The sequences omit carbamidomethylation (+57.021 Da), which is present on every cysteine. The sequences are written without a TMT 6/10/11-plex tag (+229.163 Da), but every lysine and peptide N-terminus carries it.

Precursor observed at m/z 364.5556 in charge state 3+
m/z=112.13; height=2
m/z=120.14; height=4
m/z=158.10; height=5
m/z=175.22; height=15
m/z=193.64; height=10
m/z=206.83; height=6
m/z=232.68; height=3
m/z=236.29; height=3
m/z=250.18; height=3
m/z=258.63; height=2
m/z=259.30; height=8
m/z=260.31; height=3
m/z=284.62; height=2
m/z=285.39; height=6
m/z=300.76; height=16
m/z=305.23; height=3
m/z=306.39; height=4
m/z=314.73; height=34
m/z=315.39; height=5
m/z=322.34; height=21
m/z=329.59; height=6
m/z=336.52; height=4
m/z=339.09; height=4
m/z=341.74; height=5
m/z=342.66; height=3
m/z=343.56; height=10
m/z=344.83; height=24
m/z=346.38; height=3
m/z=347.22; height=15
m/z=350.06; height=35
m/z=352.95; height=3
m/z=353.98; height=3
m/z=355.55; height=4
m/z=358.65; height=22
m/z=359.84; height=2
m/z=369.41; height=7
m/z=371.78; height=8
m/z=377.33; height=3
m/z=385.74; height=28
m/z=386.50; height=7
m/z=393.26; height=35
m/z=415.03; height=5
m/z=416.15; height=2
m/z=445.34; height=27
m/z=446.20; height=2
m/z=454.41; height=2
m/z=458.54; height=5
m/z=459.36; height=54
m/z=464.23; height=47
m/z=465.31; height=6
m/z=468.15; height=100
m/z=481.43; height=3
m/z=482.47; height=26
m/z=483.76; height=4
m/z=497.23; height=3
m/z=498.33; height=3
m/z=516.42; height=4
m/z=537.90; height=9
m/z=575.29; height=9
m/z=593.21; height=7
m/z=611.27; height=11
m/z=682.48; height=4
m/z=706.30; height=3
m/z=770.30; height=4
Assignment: RIEAAFR
Certainty: leaning
Lower-ranked matches: RLEAAFR, doubtful
Mass alone cannot separate the I and L versions.
Precursor neutral mass: 1090.645 Da
Identified fragments (best match):
175.22: y1 +R
322.34: y2 +F
393.26: y3 +A
464.23: y4 +A
232.68: y4++
706.30: y6 +IE
193.64: b1++ +R
314.73: b3++ +IE
350.06: b4++ +A
385.74: b5++ +A
459.36: b6++ +F
344.83: y6-H2O++
481.43: b2-H2O
482.47: b2-NH3
358.65: p-H2O+++
120.14: F immonium
465.31: y4 isotope

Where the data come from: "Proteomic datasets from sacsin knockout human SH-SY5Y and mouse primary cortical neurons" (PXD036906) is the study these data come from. In terms of species, the sample is from Mus musculus. Peptides were generated by digestion with trypsin. Which fragmentation method? CID. The fragment scans are low resolution (about ±0.5 m/z).